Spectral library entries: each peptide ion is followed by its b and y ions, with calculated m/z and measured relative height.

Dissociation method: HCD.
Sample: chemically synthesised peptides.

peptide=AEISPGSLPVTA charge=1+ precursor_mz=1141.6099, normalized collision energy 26
387.224 52 y4
401.203 12 b4
500.308 13 y5
555.277 21 b6
642.309 34 b7
741.414 97 y8
755.393 100 b8
828.446 17 y9
1052.562 13 b11

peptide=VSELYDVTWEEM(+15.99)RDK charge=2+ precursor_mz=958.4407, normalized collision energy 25
316.150 33 b3
707.325 33 b6
800.869 67 y12++
908.907 33 y14++
1009.441 33 y7
1110.488 100 y8
1209.557 33 y9
1324.584 67 y10
1487.647 33 y11

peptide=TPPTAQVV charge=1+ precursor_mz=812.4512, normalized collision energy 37
118.086 9 y1
199.108 100 b2
217.155 6 y2
296.160 62 b3
345.213 3 y3
397.208 17 b4
468.245 20 b5
596.304 20 b6
614.351 12 y6
695.372 5 b7
711.404 66 y7

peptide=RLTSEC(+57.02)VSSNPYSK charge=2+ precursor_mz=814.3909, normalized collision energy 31
147.113 5 y1
234.145 40 y2
467.227 10 b8++
494.261 55 y4
587.315 10 b5
616.290 5 b11++
747.345 10 b6
782.368 10 y7
846.414 25 b7
933.446 15 b8
1020.478 20 b9
1134.521 100 b10
1394.637 15 b12
1481.669 10 b13

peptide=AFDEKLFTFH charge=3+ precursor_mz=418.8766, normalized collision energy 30
156.077 100 y1
219.113 13 b2
303.145 29 y2
396.724 21 y6++
404.193 24 y3
461.245 14 y7++
518.759 51 y8++
551.261 42 y4
592.293 19 y9++
664.345 45 y5
792.440 15 y6

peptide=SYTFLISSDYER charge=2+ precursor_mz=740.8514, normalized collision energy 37
175.119 53 y1
251.103 62 b2
304.162 7 y2
352.150 39 b3
435.204 1 y7++
467.225 84 y3
499.219 4 b4
582.252 7 y4
612.303 2 b5
669.284 22 y5
756.316 100 y6
869.400 90 y7
982.484 51 y8
1129.552 25 y9
1230.600 15 y10

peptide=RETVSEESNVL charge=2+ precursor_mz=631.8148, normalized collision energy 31
132.102 4 y1
231.170 8 y2
416.196 6 b7++
459.712 5 b8++
486.267 19 b4
566.267 19 b10++
573.299 12 b5
702.342 32 b6
831.384 27 b7
918.416 20 b8
1032.459 100 b9
1131.528 5 b10

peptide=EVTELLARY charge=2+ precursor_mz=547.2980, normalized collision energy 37
182.081 13 y1
229.118 17 b2
261.655 1 y4++
330.166 2 b3
338.182 9 y2
409.219 42 y3
459.209 2 b4
522.303 71 y4
635.388 87 y5
764.430 45 y6
865.478 100 y7

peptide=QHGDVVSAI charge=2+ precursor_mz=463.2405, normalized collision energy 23
132.102 79 y1
203.139 54 y2
290.171 26 y3
318.659 6 b6++
362.175 16 b7++
397.693 7 b8++
537.242 22 b5
636.310 50 b6
723.342 49 b7
794.379 100 b8